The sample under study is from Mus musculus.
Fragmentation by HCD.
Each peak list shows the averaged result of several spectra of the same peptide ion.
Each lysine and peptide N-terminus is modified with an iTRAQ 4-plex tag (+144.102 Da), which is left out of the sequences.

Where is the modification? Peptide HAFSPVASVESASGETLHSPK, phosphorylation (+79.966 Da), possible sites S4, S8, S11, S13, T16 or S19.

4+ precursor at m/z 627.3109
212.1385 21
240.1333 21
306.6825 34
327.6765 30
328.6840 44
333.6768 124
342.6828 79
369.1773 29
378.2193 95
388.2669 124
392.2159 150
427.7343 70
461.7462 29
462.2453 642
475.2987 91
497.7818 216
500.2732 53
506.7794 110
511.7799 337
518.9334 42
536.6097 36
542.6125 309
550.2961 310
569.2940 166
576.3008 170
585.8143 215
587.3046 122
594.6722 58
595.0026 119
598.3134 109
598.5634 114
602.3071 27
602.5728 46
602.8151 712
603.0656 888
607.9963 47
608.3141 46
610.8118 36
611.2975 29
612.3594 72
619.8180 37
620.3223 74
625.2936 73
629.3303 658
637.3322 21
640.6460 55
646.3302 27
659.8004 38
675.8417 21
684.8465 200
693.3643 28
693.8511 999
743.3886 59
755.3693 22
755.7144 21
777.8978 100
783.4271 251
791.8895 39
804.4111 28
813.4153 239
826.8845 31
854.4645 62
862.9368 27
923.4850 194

The residue carrying it is S8: HAFSPVAS[+79.9663]VESASGETLHSPK. The evidence from b10++ at 625.2936, y11++ at 629.3303 and y12++ at 693.8511 fits S8 and not S11. The evidence from b6++ at 392.2159, b4 at 587.3046 and b6 at 783.4271 fits S8 and not S4. y9++ at 550.2961, y11++ at 629.3303 and y12++ at 693.8511: consistent with S8, not with S13.

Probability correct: 99%
Marked peaks:
306.68 → y4++
333.68 → b5-H2O++
342.68 → b5++
388.27 → y2
392.22 → b6++
427.73 → b7++
462.25 → b8-H3PO4++
475.30 → y3
500.27 → b3
506.78 → y8++
511.78 → b9-H3PO4++
550.30 → y9++
569.29 → b4-H2O
576.30 → b10-H3PO4++
585.81 → y10++
587.30 → b4
602.82 → precursor-H3PO4++++
603.07 → precursor-H3PO4++++ isotope
612.36 → y4
619.82 → b11-H3PO4++
620.32 → y11-H2O++
625.29 → b10++
629.33 → y11++
640.65 → y17+++
659.80 → b11-H2O++
684.85 → y12-H2O++
693.85 → y12++
743.39 → y13++
777.90 → y14-H3PO4++
783.43 → b6
791.89 → b15-H3PO4++
813.42 → y15-H3PO4++
826.88 → y14++
854.46 → b7
923.49 → b8-H3PO4